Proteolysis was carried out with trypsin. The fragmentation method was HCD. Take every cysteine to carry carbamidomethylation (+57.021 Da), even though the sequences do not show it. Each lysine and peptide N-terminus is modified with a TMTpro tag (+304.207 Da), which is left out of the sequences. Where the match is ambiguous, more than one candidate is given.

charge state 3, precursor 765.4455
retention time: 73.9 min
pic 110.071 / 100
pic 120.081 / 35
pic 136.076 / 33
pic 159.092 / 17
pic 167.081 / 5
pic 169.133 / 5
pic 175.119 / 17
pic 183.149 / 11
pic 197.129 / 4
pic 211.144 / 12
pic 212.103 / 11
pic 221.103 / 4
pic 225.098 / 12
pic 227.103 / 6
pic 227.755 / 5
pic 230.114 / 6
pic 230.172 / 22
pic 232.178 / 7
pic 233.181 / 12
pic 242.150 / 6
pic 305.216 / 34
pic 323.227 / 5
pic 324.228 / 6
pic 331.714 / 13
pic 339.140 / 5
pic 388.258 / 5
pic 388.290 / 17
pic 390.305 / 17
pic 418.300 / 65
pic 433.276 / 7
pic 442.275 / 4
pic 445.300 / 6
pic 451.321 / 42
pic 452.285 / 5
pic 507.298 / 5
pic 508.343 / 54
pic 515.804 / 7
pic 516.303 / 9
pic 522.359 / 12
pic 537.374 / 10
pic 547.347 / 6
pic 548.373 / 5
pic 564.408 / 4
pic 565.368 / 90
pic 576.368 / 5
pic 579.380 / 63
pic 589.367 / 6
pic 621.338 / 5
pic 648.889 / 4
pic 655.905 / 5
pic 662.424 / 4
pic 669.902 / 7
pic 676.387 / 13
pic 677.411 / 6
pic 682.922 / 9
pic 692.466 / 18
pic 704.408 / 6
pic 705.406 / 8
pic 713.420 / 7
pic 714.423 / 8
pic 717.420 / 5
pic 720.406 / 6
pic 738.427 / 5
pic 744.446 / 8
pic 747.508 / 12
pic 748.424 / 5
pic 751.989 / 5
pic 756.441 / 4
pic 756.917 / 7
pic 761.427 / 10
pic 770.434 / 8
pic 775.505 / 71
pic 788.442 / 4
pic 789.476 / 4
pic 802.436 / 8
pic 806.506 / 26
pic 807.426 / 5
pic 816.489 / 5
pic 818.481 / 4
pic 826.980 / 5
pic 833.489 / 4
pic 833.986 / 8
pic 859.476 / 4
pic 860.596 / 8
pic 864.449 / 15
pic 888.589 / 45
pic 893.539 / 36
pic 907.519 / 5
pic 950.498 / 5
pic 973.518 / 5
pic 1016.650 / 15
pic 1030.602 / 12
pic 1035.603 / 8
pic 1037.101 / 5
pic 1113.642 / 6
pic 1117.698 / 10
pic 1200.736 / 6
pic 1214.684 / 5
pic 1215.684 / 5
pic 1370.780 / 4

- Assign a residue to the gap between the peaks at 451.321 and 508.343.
  Subtraction gives 57.022, which matches the residue mass of glycine (G) (57.021).

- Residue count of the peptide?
  The peptide is 15 residues long.

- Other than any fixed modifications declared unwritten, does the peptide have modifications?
  Yes. To be listed: oxidation on M8.

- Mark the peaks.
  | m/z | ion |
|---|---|
| 110.071 | immonium H |
| 120.081 | immonium F |
| 183.149 | PL-CO internal |
| 211.144 | PL internal |
| 212.103 | QT-H2O internal |
| 225.098 | HS internal |
| 230.114 | QT internal |
| 242.150 | IQ internal |
| 305.216 | tag ion |
| 324.228 | PLI internal |
| 339.140 | HSN internal |
| 390.305 | a1+ |
| 418.300 | b1+ |
| 451.321 | y1+ |
| 452.285 | PLIQ internal |
| 508.343 | y2+ |
| 515.804 | y7++ |
| 516.303 | y7++ isotope |
| 537.374 | a2+ |
| 565.368 | b2+ |
| 579.380 | y3+ |
| 662.424 | b3+ |
| 692.466 | y4+ |
| 747.508 | a4+ |
| 775.505 | b4+ |
| 789.476 | y5-NH3+ |
| 806.506 | y5+ |
| 860.596 | a5+ |
| 888.589 | b5+ |
| 893.539 | y6+ |
| 1016.650 | b6+ |
| 1030.602 | y7+ |
| 1113.642 | y8-CH4SO+ |
| 1117.698 | b7+ |
| 1200.736 | b8-CH4SO+ |
| 1214.684 | y9-CH4SO+ |
| 1215.684 | y9-CH4SO+ isotope |

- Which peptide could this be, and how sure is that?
  LFPLIQTM[Oxidation]HSNLAGK, near certain

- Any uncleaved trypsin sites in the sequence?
  Missed sites: 0.